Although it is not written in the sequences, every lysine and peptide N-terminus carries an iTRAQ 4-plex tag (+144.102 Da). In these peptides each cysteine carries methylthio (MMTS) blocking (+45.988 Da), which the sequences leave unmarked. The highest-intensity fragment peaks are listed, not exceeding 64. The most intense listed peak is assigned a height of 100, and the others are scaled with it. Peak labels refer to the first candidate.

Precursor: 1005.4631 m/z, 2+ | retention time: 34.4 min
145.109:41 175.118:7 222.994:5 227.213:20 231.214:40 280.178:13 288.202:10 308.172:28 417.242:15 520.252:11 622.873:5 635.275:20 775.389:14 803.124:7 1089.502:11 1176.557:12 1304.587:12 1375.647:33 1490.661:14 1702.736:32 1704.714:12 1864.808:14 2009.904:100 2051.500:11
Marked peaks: y1 = 175.118; y2 = 288.202; y3 = 417.242; y7 = 775.389; y11 = 1089.502; y12 = 1176.557; y14 = 1304.587; y15 = 1375.647; y16 = 1490.661; y18 = 1702.736; b1 = 308.172; b3 = 520.252; b4 = 635.275; b17-H2O = 1704.714; a1 = 280.178; precursor = 2009.904; intact tag = 145.109
Suggested sequence: YPDDAGASGGAESVGDELR
Probability correct: 99%
PTMs: only the fixed ones
Bonds covered: 10 of 18
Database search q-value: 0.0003

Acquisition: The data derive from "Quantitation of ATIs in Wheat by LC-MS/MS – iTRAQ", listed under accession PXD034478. The study covers Triticum aestivum and Triticum turgidum subsp. durum. Sample conditions: material: wholemeal flour (grain); extract: total extractable protein (50% 1-propanol, Tris-HCl, DTT), tryptic peptides; itraq mix: control cultivar (114, 116) and ATI-silenced line (115, 117). For digestion, trypsin was used. Measurements were performed with Q Exactive HF as the instrument.